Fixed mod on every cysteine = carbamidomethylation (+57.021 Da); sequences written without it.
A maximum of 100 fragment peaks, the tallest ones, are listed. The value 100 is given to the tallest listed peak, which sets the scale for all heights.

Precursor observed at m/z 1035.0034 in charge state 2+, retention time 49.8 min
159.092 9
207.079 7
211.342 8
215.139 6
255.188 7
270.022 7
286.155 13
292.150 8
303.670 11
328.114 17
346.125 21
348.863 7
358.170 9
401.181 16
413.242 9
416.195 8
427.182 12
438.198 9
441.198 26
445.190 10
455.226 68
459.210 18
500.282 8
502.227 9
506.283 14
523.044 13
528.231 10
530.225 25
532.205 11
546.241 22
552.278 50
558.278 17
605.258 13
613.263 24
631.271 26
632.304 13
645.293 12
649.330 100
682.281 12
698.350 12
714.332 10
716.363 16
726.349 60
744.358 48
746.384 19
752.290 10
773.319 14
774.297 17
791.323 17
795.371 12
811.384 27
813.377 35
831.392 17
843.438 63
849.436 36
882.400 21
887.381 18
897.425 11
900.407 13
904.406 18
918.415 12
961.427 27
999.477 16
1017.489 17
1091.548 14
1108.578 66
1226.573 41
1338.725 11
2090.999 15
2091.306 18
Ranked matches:
* GVAGMPPFGM[+15.9949]PPAPPPPPPQN [90%]
Mods: oxidation on M10
Elemental formula: C95H141N23O25S2
Theoretical neutral mass: 2067.9910 Da
Intensity explained: 37%
Cleavages seen: 8 of 20
Protein's organism: Homo sapiens
Neutral mass: 2067.992 Da
Explained peaks:
358.170: y3
416.195: b5
438.198: y4-NH3
455.226: y4
546.241: internal PPFGM[+15.9949]
552.278: y5
632.304: y6-NH3
649.330: y6
746.384: y7
843.438: y8
897.425: b10-CH4SO
961.427: b10
1091.548: y11-NH3
1108.578: y11
1226.573: b13

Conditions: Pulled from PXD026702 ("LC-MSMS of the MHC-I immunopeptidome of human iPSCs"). Sample: Homo sapiens. Sample conditions: strain: hiPSC22; material: cells; treatment: interferon gamma; dose: 40 ng/mL; time: 72 hours; extract: MHC class I immunoprecipitation (W6/32). The analysis was done without digesting the sample with a protease. The mass spectrometer was Q Exactive HF.